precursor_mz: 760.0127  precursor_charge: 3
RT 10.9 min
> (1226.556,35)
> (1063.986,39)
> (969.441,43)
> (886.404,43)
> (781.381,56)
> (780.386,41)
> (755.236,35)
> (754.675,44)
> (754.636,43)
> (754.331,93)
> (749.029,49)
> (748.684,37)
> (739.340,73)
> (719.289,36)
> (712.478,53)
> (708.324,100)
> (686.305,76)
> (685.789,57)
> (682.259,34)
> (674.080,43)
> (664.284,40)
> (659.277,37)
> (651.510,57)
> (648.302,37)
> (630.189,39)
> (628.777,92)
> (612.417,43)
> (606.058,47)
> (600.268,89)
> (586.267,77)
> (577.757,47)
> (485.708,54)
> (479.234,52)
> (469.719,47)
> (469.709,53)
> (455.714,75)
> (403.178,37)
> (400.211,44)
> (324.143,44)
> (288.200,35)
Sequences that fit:
  GVGQHHNAHNFGNQSFEELR (90%)
Elemental formula: C97H140N34O31
Monoisotopic mass: 2277.0424 Da
Precursor mass error: -11.4 ppm
Share of listed intensity explained: 31%
Bonds covered: 8 of 19
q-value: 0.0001
Precursor neutral mass: 2277.016 Da
Explained peaks:
> (1226.556,35) = y10
> (1063.986,39) = ?
> (969.441,43) = ?
> (886.404,43) = ?
> (781.381,56) = ?
> (780.386,41) = y6
> (755.236,35) = ?
> (754.675,44) = ?
> (754.636,43) = ?
> (754.331,93) = p-NH3³⁺
> (749.029,49) = ?
> (748.684,37) = ?
> (739.340,73) = y12²⁺
> (719.289,36) = ?
> (712.478,53) = ?
> (708.324,100) = ?
> (686.305,76) = ?
> (685.789,57) = ?
> (682.259,34) = ?
> (674.080,43) = ?
> (664.284,40) = ?
> (659.277,37) = ?
> (651.510,57) = ?
> (648.302,37) = ?
> (630.189,39) = ?
> (628.777,92) = b12²⁺
> (612.417,43) = ?
> (606.058,47) = ?
> (600.268,89) = b11²⁺
> (586.267,77) = ?
> (577.757,47) = ?
> (485.708,54) = ?
> (479.234,52) = b5
> (469.719,47) = b9²⁺
> (469.709,53) = ?
> (455.714,75) = ?
> (403.178,37) = int(QHH)
> (400.211,44) = y3-NH3
> (324.143,44) = ?
> (288.200,35) = y2

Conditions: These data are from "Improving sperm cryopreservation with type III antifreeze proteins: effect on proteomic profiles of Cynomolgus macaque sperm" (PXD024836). Recorded for this sample: organism: Macaca fascicularis; material: sperm. The proteins had been digested by trypsin. Instrument of acquisition: timsTOF Pro.